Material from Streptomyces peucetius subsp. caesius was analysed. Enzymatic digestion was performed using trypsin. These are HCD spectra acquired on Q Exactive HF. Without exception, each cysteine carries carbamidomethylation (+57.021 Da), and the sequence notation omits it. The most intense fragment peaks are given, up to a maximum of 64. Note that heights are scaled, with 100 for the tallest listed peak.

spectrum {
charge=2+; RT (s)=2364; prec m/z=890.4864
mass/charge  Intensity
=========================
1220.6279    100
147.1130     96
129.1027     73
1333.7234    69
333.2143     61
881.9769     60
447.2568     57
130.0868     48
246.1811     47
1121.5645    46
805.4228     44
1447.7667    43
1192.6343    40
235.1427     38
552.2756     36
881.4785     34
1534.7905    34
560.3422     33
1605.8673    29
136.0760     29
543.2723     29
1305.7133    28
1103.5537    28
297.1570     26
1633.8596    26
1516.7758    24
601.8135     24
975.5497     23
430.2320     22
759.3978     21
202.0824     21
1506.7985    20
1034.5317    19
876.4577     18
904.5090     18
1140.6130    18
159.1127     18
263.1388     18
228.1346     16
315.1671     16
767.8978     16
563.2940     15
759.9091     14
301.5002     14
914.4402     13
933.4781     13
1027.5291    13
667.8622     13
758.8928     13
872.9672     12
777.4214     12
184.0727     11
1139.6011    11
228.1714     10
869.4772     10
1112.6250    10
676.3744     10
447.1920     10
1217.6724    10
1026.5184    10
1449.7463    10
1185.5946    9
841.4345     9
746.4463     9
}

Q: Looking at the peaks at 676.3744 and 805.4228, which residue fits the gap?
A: Between the peaks lies a gap of 129.0484, matching glutamate (E), for which the residue mass is 129.0426.

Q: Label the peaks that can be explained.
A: 1220.6279 (b12) | 147.1130 (y1) | 129.1027 (y1-H2O) | 1333.7234 (b13) | 333.2143 (y3) | 881.9769 (precursor-NH3²⁺) | 447.2568 (y4) | 130.0868 (y1-NH3) | 246.1811 (y2) | 1121.5645 (b11) | 805.4228 (b7) | 1447.7667 (b14) | 1192.6343 (a12) | 235.1427 (a2) | 552.2756 (b11-H2O²⁺) | 881.4785 (precursor-H2O²⁺) | 1534.7905 (b15) | 560.3422 (y5) | 1605.8673 (a16) | 136.0760 (immonium Y) | 1305.7133 (a13) | 1103.5537 (b11-H2O) | 297.1570 (LNS-H2O internal) | 1633.8596 (b16) | 1516.7758 (b15-H2O) | 601.8135 (b12-H2O²⁺) | 975.5497 (y10) | 430.2320 (y4-NH3) | 759.3978 (b15-H2O²⁺+i) | 202.0824 (NS internal) | 1506.7985 (a15) | 1034.5317 (b10) | 876.4577 (b8) | 904.5090 (y9) | 263.1388 (b2) | 228.1346 (LN internal) | 315.1671 (LNS internal) | 767.8978 (b15²⁺) | 563.2940 (b5) | 933.4781 (b9) | 758.8928 (b15-H2O²⁺) | 777.4214 (a7) | 184.0727 (NS-H2O internal) | 228.1714 (y2-H2O) | 676.3744 (b6) | 1217.6724 (y12) | 746.4463 (y7)

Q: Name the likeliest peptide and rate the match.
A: VYSGRLEAGTSVLNSVK (prob. 99%)

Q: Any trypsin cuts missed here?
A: Number missed: 1, directly after R5.

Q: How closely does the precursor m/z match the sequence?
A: Calculated m/z: 890.4836; error: +3.1 ppm.

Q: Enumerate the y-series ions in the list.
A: y1, y2, y3, y4, y5, y7, y9, y10 and y12.

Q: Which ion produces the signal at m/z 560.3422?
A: Ion y5 is the peak at m/z 560.3422: the last 5 residues (LNSVK), charge 1+.